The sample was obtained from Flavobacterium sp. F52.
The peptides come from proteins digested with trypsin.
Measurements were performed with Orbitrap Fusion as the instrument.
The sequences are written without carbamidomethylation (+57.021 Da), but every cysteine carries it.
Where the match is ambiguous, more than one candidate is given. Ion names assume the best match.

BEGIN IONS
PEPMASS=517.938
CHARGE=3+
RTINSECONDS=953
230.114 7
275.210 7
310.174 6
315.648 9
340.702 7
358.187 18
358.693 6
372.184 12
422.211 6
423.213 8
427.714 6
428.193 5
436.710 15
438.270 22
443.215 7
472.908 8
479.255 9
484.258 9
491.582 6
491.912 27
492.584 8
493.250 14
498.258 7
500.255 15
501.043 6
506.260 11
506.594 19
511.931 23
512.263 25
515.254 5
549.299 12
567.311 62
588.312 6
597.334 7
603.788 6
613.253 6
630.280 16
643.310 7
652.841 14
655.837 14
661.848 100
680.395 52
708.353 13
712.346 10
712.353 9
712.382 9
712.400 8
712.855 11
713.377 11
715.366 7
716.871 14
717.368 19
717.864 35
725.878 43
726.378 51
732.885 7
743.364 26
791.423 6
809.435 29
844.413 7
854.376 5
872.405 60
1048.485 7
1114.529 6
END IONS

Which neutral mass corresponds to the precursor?
(m/z − 1.00728) × 3 = 1550.792 Da.

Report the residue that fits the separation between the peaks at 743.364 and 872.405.
Gap 129.041: glutamate (E), residue mass 129.043.

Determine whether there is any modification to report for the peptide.
The answer is no.

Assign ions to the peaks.
230.114 = b(2) | 275.210 = y(2) | 315.648 = b(5)^2+ | 340.702 = y(5)^2+ | 372.184 = b(6)^2+ | 428.193 = b(7)-NH3^2+ | 436.710 = b(7)^2+ | 438.270 = y(3) | 484.258 = y(11)^3+ | 493.250 = b(8)^2+ | 511.931 = precursor-H2O^3+ | 512.263 = precursor-NH3^3+ | 515.254 = b(4) | 549.299 = y(4)-H2O | 567.311 = y(4) | 597.334 = y(9)^2+ | 613.253 = b(5)-NH3 | 630.280 = b(5) | 652.841 = y(10)-H2O^2+ | 661.848 = y(10)^2+ | 680.395 = y(5) | 715.366 = a(6) | 716.871 = y(11)-H2O^2+ | 717.368 = y(11)-NH3^2+ | 725.878 = y(11)^2+ | 726.378 = y(11)^2+ iso1 | 743.364 = b(6) | 791.423 = y(6)-H2O | 809.435 = y(6) | 844.413 = a(7) | 872.405 = b(7) | 1114.529 = b(9)

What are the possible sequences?
TQERDLEIEYKK, almost certain, 99%